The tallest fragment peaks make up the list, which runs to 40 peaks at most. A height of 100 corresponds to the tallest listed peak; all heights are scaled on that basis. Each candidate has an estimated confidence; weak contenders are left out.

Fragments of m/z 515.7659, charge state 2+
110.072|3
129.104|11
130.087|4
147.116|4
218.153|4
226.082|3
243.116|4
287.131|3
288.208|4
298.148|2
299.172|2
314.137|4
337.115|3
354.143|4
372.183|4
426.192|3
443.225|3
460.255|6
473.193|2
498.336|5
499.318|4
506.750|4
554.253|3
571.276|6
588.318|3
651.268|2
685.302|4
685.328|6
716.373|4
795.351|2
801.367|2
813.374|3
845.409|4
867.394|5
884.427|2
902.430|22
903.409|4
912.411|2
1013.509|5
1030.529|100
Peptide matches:
* KGEGAQNQAK: near certain, 99%
Formula: C41H71N15O16
Calculated mass: 1029.5203 Da
Intensity explained: 73%
Backbone bonds with an ion: 9 of 9
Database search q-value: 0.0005
Protein's organism: Mus musculus
Order not shown by the fragments: none
Peak labels:
mz,ion
129.104,y1-H2O
130.087,y1-NH3
218.153,y2
372.183,b4
426.192,b5-NH3
443.225,b5
460.255,y4
554.253,b6-NH3
571.276,b6
588.318,y5
685.328,b7
716.373,y7
813.374,b8
845.409,y8
867.394,b9-NH3
884.427,b9
902.430,y9
1030.529,precursor

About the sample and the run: Material from Mus musculus was analysed. The study profiles the extracellular matrix proteome of mouse molar periodontal ligament and how it changes under mechanical loading. Orthodontic tooth movement was induced with a coil spring for 14 days, the contralateral molar served as control, and the mesial (compression) and distal (tension) sides of the ligament were laser-microdissected and analysed separately. Recorded for this sample: strain: C57BL/6J; material: periodontal ligament, mesial side (compression); treatment: none (contralateral control molar); time: 14 days. Proteolysis: trypsin. Which instrument? TripleTOF 5600.